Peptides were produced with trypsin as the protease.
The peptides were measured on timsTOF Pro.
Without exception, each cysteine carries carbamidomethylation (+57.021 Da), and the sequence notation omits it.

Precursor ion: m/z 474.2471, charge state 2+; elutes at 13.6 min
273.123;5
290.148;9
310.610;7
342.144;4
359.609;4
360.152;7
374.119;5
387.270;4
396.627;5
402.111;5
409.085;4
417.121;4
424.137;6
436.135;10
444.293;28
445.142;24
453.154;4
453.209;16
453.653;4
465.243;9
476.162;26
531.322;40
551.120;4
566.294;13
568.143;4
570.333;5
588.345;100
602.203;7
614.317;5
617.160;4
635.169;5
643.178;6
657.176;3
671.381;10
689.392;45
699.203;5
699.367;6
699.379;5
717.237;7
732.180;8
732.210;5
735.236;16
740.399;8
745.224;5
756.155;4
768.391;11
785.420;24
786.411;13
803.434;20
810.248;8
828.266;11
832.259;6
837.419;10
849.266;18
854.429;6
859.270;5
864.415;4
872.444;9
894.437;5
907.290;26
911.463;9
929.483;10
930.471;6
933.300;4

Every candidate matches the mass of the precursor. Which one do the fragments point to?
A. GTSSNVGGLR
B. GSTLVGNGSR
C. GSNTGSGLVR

Answer: C

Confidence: near certain, 99%
Assigned peaks: 342.144 [b4-H2O] | 360.152 [b4] | 387.270 [y3] | 444.293 [y4] | 465.243 [p-H2O++] | 531.322 [y5] | 570.333 [y6-H2O] | 588.345 [y6] | 671.381 [y7-H2O] | 689.392 [y7] | 785.420 [y8-H2O] | 786.411 [y8-NH3] | 803.434 [y8]